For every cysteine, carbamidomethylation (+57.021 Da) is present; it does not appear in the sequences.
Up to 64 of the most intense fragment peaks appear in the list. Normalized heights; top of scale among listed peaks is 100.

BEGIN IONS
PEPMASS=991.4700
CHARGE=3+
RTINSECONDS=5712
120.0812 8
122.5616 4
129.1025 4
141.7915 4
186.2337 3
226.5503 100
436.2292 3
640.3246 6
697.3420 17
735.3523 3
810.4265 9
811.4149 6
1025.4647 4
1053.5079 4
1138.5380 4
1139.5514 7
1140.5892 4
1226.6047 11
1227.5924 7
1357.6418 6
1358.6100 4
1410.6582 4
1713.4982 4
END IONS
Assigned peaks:
436.2292  y3
640.3246  y5
697.3420  y6
810.4265  y7
1139.5514  y10
1226.6047  y11
1357.6418  y12
1025.4647  b8
1138.5380  b9
120.0812  immonium F
Interpretation: VDFKYNEELTQTFMSSNQIGGFFNR
Conf.: 0.90
Chemical formula: C133H194N34O42S
Calculated mass: 2971.3811 Da
Error: +2.4 ppm
Matched intensity: 33%
Cleavages seen: 9 of 24
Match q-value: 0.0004
Protein: Elongation factor 1-gamma (FOMPIDRAFT_1025472, S8DUG1)
Residues: 312-336
Order not shown by the fragments: V1-E8, T10-F13, S16-Q18, G21-F22, F23-R25

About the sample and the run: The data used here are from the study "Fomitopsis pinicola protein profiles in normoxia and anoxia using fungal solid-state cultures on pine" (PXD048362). Species: Fomitopsis pinicola. Digested with trypsin. Acquisition was done on Orbitrap Exploris 480.